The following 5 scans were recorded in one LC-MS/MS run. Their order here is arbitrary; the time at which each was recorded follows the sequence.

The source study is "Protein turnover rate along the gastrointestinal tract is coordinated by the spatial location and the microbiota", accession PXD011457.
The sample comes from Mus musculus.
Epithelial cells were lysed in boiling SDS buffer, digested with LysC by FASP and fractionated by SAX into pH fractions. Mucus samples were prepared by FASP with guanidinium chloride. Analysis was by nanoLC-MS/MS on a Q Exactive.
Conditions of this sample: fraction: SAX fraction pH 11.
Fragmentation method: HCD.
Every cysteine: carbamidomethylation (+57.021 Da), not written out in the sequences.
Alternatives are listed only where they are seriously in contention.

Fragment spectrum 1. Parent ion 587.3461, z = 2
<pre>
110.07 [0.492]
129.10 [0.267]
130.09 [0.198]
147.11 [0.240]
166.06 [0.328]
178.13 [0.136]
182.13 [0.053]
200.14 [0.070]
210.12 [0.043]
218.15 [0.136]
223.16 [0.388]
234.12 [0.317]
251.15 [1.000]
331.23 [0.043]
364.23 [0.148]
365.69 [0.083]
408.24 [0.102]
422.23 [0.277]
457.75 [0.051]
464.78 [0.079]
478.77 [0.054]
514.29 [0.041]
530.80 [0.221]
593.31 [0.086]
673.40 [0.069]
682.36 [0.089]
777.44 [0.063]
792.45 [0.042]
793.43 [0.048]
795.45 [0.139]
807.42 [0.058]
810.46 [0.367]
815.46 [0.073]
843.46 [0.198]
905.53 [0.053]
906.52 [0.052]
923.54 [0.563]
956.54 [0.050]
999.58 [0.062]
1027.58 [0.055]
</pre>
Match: LHIHRGEIAK [secure]
Identified fragments: 110.07: imm(H), 129.10: y1-H2O, 130.09: y1-NH3, 147.11: y1, 200.14: y2-H2O, 218.15: y2, 223.16: a2, 251.15: b2, 331.23: y3, 364.23: b3, 422.23: b7²⁺, 478.77: b8²⁺, 514.29: b9²⁺, 530.80: y9²⁺, 673.40: y6, 792.45: y7-H2O, 793.43: y7-NH3, 810.46: y7, 815.46: a7, 843.46: b7, 905.53: y8-H2O, 906.52: y8-NH3, 923.54: y8, 956.54: b8, 999.58: a9, 1027.58: b9
Retention time: 13.1 min

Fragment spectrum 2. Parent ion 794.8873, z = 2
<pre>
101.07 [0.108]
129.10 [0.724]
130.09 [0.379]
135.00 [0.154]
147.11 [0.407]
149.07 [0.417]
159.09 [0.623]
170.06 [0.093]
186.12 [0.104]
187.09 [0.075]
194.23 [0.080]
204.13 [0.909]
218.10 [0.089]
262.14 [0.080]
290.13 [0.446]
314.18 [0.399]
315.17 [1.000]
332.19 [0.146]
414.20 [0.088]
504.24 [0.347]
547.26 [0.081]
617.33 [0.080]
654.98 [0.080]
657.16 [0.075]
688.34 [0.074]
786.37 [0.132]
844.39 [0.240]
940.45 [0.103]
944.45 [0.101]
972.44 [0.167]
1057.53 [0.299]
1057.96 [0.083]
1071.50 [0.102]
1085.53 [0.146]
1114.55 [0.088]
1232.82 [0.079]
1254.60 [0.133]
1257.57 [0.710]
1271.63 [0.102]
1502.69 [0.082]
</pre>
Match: WMGNRAQQLGDQGK [secure]
Identified fragments: 101.07: imm(Q), 129.10: y1-H2O, 130.09: y1-NH3, 147.11: y1, 159.09: imm(W), 186.12: y2-H2O, 204.13: y2, 290.13: a2, 314.18: y3-H2O, 315.17: y3-NH3, 332.19: y3, 414.20: QLGD internal, 504.24: y5, 617.33: y6, 786.37: p-NH3²⁺, 844.39: b7, 944.45: a8, 972.44: b8, 1057.53: a9, 1085.53: b9, 1254.60: y12-NH3, 1257.57: b11, 1271.63: y12
Retention time: 40.3 min

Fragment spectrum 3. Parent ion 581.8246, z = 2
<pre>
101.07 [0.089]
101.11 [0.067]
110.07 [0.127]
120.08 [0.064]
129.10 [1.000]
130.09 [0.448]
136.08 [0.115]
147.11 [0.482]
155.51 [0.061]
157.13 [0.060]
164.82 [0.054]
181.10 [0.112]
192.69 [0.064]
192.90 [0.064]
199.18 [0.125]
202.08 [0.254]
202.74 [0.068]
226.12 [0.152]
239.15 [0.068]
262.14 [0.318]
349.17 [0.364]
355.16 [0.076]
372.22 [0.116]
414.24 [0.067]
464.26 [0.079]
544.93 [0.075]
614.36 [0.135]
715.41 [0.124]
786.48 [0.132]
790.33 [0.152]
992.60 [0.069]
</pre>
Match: VRSATVTVSDK [secure]
Identified fragments: 101.11: imm(K), 129.10: y1-H2O, 130.09: y1-NH3, 147.11: y1, 239.15: b2-NH3, 262.14: y2, 349.17: y3, 614.36: b6, 715.41: b7
Retention time: 14.4 min

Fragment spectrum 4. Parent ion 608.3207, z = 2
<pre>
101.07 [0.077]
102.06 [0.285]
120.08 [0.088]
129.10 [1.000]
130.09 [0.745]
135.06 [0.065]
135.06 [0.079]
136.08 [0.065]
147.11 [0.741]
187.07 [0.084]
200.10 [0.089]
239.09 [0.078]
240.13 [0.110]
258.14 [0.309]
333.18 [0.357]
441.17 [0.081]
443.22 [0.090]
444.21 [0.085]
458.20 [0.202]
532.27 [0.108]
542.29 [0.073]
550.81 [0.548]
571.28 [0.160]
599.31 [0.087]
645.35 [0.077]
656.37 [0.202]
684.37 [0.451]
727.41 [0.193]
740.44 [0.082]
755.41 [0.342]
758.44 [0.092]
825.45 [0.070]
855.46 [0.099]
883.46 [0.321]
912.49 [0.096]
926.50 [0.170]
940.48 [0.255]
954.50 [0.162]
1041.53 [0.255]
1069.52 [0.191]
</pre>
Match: DGERIIAQGEK [secure]
Identified fragments: 101.07: imm(Q), 102.06: imm(E), 129.10: y1-H2O, 130.09: y1-NH3, 147.11: y1, 187.07: GE internal, 200.10: AQ internal, 258.14: y2-H2O, 333.18: y3, 441.17: b4-NH3, 443.22: y4-H2O, 444.21: y4-NH3, 458.20: b4, 532.27: y5, 542.29: y10-NH3²⁺, 550.81: y10²⁺, 571.28: b5, 599.31: p-H2O²⁺, 645.35: y6, 656.37: a6, 684.37: b6, 727.41: a7, 755.41: b7, 758.44: y7, 855.46: a8, 883.46: b8, 912.49: a9, 940.48: b9, 1041.53: a10, 1069.52: b10
Retention time: 22.0 min

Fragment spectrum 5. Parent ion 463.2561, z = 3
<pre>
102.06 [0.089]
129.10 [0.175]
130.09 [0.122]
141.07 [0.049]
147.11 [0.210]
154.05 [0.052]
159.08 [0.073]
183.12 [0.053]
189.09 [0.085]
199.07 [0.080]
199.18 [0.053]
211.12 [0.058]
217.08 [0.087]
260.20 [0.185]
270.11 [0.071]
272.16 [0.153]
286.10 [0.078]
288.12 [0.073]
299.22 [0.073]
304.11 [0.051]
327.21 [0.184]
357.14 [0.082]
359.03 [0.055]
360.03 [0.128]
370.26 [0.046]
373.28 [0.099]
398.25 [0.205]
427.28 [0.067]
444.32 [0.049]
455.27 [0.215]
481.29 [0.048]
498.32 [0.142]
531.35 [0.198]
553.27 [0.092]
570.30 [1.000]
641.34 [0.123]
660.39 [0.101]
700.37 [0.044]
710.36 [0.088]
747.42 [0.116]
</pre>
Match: RAVAGDASESALLK [secure]
Identified fragments: 102.06: imm(E), 129.10: y1-H2O, 130.09: y1-NH3, 141.07: AS-H2O internal, 147.11: y1, 159.08: AS internal, 189.09: SE-CO internal, 199.07: SE-H2O internal, 211.12: b2-NH3, 217.08: SE internal, 260.20: y2, 270.11: ASE-H2O internal, 272.16: SAL internal, 286.10: SES-H2O internal, 288.12: ASE internal, 299.22: a3, 304.11: SES internal, 327.21: b3, 370.26: a4, 373.28: y3, 398.25: b4, 427.28: a5, 444.32: y4, 455.27: b5, 531.35: y5, 553.27: b6-NH3, 570.30: b6, 641.34: b7, 660.39: y6, 710.36: b8-H2O, 747.42: y7
Retention time: 42.2 min